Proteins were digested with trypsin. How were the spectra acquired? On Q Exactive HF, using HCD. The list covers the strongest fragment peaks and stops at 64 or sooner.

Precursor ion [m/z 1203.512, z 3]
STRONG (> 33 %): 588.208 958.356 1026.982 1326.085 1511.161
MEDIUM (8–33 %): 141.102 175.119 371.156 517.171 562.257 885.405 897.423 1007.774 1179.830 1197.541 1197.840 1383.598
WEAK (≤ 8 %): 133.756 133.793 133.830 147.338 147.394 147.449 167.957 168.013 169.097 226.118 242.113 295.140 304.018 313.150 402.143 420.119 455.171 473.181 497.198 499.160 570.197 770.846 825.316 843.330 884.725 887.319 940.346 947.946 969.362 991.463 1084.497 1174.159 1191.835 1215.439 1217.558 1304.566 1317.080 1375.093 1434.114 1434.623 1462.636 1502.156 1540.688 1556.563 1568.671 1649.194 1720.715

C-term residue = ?
R = arginine.

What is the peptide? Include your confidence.
APGSC(+57.02)DPGTDPC(+57.02)PEDASTPRPPEASSSPPEGSQDR
Match probability: 0.95
Lower-ranked matches: nothing close

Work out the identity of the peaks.
141.102 → a2
169.097 → b2
175.119 → y1
226.118 → b3
242.113 → PGS internal
295.140 → b4-H2O
313.150 → b4
371.156 → DPGT internal
402.143 → PGSC(+57.02) internal
420.119 → GSC(+57.02)D internal
455.171 → b5-H2O
473.181 → b5
517.171 → PGSC(+57.02)D internal
562.257 → y5
570.197 → b6-H2O
588.208 → b6
770.846 → y15++
825.316 → b9-H2O
843.330 → b9
885.405 → y8
897.423 → y17++
940.346 → b10-H2O
947.946 → y18++
958.356 → b10
991.463 → y19++
1026.982 → y20++
1084.497 → y21++
1179.830 → y34+++
1197.541 → y23++
1197.840 → parent-NH3+++
1215.439 → b12
1317.080 → y25-H2O++
1326.085 → y25++
1375.093 → y26-NH3++
1383.598 → y26++
1434.114 → y27++
1434.623 → y27++ 13C
1462.636 → y28++
1502.156 → y29-H2O++
1511.161 → y29++
1540.688 → y15
1556.563 → b15
1568.671 → y30++
1720.715 → y33++